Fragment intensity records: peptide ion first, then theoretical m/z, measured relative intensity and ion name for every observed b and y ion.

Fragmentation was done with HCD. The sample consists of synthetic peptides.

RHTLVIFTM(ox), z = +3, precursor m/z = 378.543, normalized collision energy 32
607.367 : 100 <b5>,
166.053 : 85 <y1>,
508.299 : 45 <b4>,
720.452 : 42 <b6>,
294.167 : 41 <b2>,
395.215 : 25 <b3>,
267.101 : 17 <y2>,
198.111 : 16 <b3++>,
254.653 : 14 <b4++>,
147.587 : 13 <b2++>,
304.187 : 12 <b5++>

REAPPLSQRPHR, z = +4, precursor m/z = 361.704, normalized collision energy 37
357.188 : 100 <b3>,
286.151 : 33 <b2>,
175.119 : 30 <y1>,
495.783 : 18 <y8++>,
409.231 : 18 <y3>,
390.715 : 16 <y6++>,
447.257 : 11 <y7++>,
454.241 : 11 <b4>,
312.178 : 3 <y2>,
227.624 : 1 <b4++>,
347.199 : 1 <y5++>,
780.422 : 1 <y6>,
283.169 : 1 <y4++>

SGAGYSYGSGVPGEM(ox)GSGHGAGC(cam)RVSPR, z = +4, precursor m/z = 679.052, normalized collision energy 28
576.595 : 100 <y17+++>,
864.389 : 84 <y17++>,
649.313 : 10 <y13++>,
815.862 : 8 <y16++>,
1014.460 : 7 <y21++>,
273.119 : 7 <b4>,
722.830 : 6 <y14++>,
145.061 : 5 <b2>,
986.421 : 4 <b11>,
942.434 : 4 <y19++>,
436.183 : 4 <b5>,
480.246 : 3 <y9++>,
609.618 : 3 <y18+++>,
676.643 : 2 <y21+++>,
620.802 : 2 <y12++>,
730.997 : 2 <y22+++>,
482.223 : 2 <y14+++>,
985.950 : 2 <y20++>,
787.352 : 2 <y15++>,
544.244 : 2 <y16+++>,
760.008 : 2 <y23+++>,
548.775 : 2 <y10++>,
887.353 : 2 <b10>,
657.635 : 1 <y20+++>,
686.278 : 1 <b7>,
525.237 : 1 <y15+++>,
433.211 : 1 <y13+++>,
1095.992 : 1 <y22++>,
913.923 : 1 <y18++>,
1140.496 : 1 <b13>,
628.625 : 1 <y19+++>,
1139.508 : 1 <y23++>,
814.362 : 1 <y24+++>,
175.119 : 1 <y1>

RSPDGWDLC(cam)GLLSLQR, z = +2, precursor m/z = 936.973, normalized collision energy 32
456.220 : 100 <b4>,
1059.598 : 57 <y9>,
1417.726 : 55 <y12>,
814.348 : 52 <b7>,
175.119 : 27 <y1>,
1629.805 : 11 <y14>,
244.140 : 9 <b2>,
1257.568 : 8 <b11>,
1370.652 : 7 <b12>,
1698.827 : 7 <b15>,
1716.837 : 7 <y15>,
946.514 : 7 <y8>,
1144.484 : 6 <b10>,
1174.625 : 6 <y10>,
927.432 : 5 <b8>,
786.483 : 5 <y7>,
572.746 : 4 <b10++>,
503.294 : 4 <y4>,
616.378 : 4 <y5>,
1457.684 : 4 <b13>,
1570.768 : 3 <b14>,
513.242 : 3 <b5>,
699.321 : 3 <b6>,
629.288 : 3 <b11++>,
1087.463 : 2 <b9>,
303.178 : 2 <y2>,
1532.753 : 2 <y13>,
416.262 : 1 <y3>,
729.462 : 1 <y6>,
464.220 : 1 <b8++>

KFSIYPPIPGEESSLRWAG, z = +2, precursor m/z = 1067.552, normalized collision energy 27
639.350 : 100 <b5>,
748.381 : 90 <y14++>,
1495.754 : 51 <y14>,
1188.564 : 48 <y11>,
946.540 : 36 <b8>,
476.287 : 21 <b4>,
1398.701 : 13 <y13>,
736.403 : 13 <b6>,
276.171 : 10 <b2>,
1030.036 : 9 <b18++>,
829.912 : 8 <y15++>,
901.478 : 7 <b16++>,
905.448 : 7 <y8>,
1003.505 : 6 <y18++>,
776.405 : 6 <y7>,
363.203 : 6 <b3>,
994.517 : 4 <b17++>,
489.257 : 3 <y4>,
594.786 : 3 <y11++>,
833.456 : 2 <b7>,
929.970 : 2 <y17++>

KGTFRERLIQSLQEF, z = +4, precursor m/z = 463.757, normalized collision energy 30
166.086 : 100 <y1>,
715.417 : 75 <b12++>,
658.875 : 51 <b11++>,
779.447 : 40 <b13++>,
439.586 : 31 <b11+++>,
519.967 : 19 <b13+++>,
477.281 : 16 <b12+++>,
434.240 : 12 <b4>,
615.359 : 8 <b10++>,
562.981 : 5 <b14+++>,
410.575 : 4 <b10+++>,
551.330 : 2 <b9++>,
295.129 : 2 <y2>

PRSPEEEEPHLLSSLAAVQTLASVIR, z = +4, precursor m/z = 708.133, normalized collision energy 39
545.341 : 100 <y5>,
594.768 : 85 <b10++>,
759.472 : 85 <y7>,
651.310 : 58 <b11++>,
707.852 : 57 <b12++>,
658.425 : 55 <y6>,
886.944 : 50 <b16++>,
474.303 : 46 <y4>,
175.119 : 43 <y1>,
794.884 : 33 <b14++>,
922.463 : 32 <b17++>,
954.416 : 31 <b8>,
751.368 : 30 <b13++>,
851.426 : 26 <b15++>,
288.203 : 14 <y2>,
387.271 : 11 <y3>,
825.374 : 10 <b7>,
696.331 : 7 <b6>,
1188.528 : 6 <b10>,
526.238 : 6 <b9++>,
986.599 : 6 <y9>,
971.997 : 5 <b18++>,
1051.469 : 3 <b9>,
567.289 : 3 <b5>,
1301.612 : 3 <b11>

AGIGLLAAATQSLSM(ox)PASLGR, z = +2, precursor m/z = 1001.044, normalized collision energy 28
600.346 : 100 <y6>,
1334.673 : 97 <y13>,
1405.710 : 80 <y14>,
1476.748 : 65 <y15>,
834.414 : 63 <y8>,
1263.636 : 59 <y12>,
596.377 : 48 <b7>,
1162.589 : 42 <y11>,
175.119 : 41 <y1>,
738.451 : 38 <b9>,
525.340 : 37 <b6>,
851.961 : 35 <y17++>,
667.414 : 34 <b8>,
1034.530 : 34 <y10>,
232.140 : 30 <y2>

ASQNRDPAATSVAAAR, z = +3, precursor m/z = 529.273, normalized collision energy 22
388.230 : 100 <y4>,
574.331 : 73 <y6>,
456.220 : 57 <b9++>,
487.299 : 57 <y5>,
675.378 : 53 <y7>,
420.702 : 50 <b8++>,
506.744 : 48 <b10++>,
746.416 : 32 <y8>,
338.193 : 27 <y7++>,
317.193 : 25 <y3>,
911.433 : 24 <b9>,
550.260 : 22 <b11++>,
840.396 : 18 <b8>,
672.306 : 15 <b6>,
457.756 : 14 <y10++>,
714.371 : 12 <y14++>,
599.794 : 11 <b12++>,
650.342 : 11 <y13++>,
385.183 : 10 <b7++>,
635.313 : 9 <b13++>,
287.669 : 7 <y6++>,
336.657 : 7 <b6++>,
373.711 : 6 <y8++>,
246.156 : 5 <y2>,
1012.481 : 4 <b10>,
244.153 : 4 <y5++>,
159.076 : 4 <b2>,
1099.513 : 3 <b11>,
817.453 : 3 <y9>,
593.320 : 3 <y12++>,
175.119 : 2 <y1>,
557.279 : 2 <b5>,
769.359 : 2 <b7>,
757.887 : 2 <y15++>,
914.505 : 2 <y10>,
670.831 : 2 <b14++>,
706.350 : 1 <b15++>,
287.135 : 1 <b3>,
401.178 : 1 <b4>,
279.143 : 1 <b5++>

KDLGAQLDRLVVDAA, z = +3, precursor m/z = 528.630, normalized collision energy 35
712.399 : 100 <b13++>,
605.351 : 55 <b11++>,
555.817 : 29 <b10++>,
161.092 : 23 <y2>,
499.275 : 17 <b9++>,
654.885 : 14 <b12++>,
485.272 : 12 <b5>,
244.129 : 12 <b2>,
613.330 : 9 <b6>,
747.917 : 8 <b14++>,
357.213 : 7 <b3>,
414.235 : 5 <b4>,
276.119 : 4 <y3>,
841.441 : 3 <b8>,
726.414 : 3 <b7>,
486.280 : 2 <y9++>,
1209.695 : 2 <b11>,
614.338 : 2 <y12++>,
858.468 : 2 <y8>,
1110.627 : 2 <b10>,
307.169 : 2 <b6++>,
997.543 : 1 <b9>,
375.187 : 1 <y4>,
971.552 : 1 <y9>,
363.711 : 1 <b7++>

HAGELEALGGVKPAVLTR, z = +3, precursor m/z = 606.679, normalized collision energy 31
656.409 : 100 <y6>,
805.467 : 61 <y16++>,
209.103 : 47 <b2>,
840.986 : 40 <y17++>,
997.615 : 34 <y10>,
708.331 : 27 <b7>,
175.119 : 25 <y1>,
1034.526 : 24 <b11>,
935.458 : 23 <b10>,
499.311 : 18 <y10++>,
637.294 : 18 <b6>,
784.504 : 16 <y7>,
328.708 : 16 <y6++>,
392.756 : 14 <y7++>,
555.853 : 10 <y11++>,
821.415 : 9 <b8>,
591.372 : 8 <y12++>,
655.893 : 8 <y13++>,
508.251 : 8 <b5>,
1181.736 : 6 <y12>,
354.669 : 6 <b7++>

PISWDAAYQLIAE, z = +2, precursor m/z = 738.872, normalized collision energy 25
1145.563 : 100 <b10>,
1032.479 : 96 <b9>,
219.098 : 90 <y2>,
741.357 : 35 <b7>,
148.060 : 32 <y1>,
1258.647 : 20 <b11>,
904.420 : 17 <b8>,
332.182 : 15 <y3>,
670.320 : 10 <b6>,
599.282 : 10 <b5>,
445.266 : 6 <y4>,
211.144 : 5 <b2>,
736.388 : 4 <y6>,
298.176 : 4 <b3>,
484.255 : 2 <b4>